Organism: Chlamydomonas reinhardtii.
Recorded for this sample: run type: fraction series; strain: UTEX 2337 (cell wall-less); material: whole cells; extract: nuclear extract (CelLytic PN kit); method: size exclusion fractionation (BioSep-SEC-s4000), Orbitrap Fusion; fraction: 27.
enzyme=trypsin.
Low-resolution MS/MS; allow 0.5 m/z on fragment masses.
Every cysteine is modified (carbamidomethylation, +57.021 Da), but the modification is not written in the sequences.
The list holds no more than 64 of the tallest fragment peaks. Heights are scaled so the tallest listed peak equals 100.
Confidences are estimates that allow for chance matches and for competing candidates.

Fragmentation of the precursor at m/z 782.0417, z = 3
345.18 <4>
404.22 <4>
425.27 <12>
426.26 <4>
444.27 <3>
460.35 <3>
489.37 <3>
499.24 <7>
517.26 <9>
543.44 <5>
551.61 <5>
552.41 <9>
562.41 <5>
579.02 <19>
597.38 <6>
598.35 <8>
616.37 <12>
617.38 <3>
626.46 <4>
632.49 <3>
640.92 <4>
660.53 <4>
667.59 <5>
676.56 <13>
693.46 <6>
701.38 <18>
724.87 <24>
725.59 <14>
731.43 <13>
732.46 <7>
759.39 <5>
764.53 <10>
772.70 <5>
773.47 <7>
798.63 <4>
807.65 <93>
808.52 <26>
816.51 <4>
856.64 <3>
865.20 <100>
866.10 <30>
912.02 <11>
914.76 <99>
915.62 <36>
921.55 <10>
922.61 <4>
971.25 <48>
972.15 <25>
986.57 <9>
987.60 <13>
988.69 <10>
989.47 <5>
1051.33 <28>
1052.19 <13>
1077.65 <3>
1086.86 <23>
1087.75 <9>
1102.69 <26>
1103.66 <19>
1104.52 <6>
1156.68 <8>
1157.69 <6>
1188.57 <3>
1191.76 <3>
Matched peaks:
y6	759.39
y7 +G	816.51
y11	1156.68
y11^2	579.02
y15^2	807.65
y16^2 +D	865.20
y17^2 +V	914.76
y18^2 +L	971.25
y19^2 +C	1051.33
y19^3	701.38
y20^2 +A	1086.86
y20^3	724.87
b4	404.22
b5 +L	517.26
b6 +V	616.37
b7 +D	731.43
b11	1188.57
b18^2	921.55
b5-H2O	499.24
b6-H2O	598.35
b6 isotope	617.38
b7 isotope	732.46
y11 isotope	1157.69
First choice: TAACLVDPCSIPGADGQKPVCK
Match confidence: very high
Formula: C97H162N28O33S3
Calculated mass: 2343.1021 Da
Share of listed intensity explained: 59%
Bonds covered: 10 of 21
Measured neutral mass: 2343.103 Da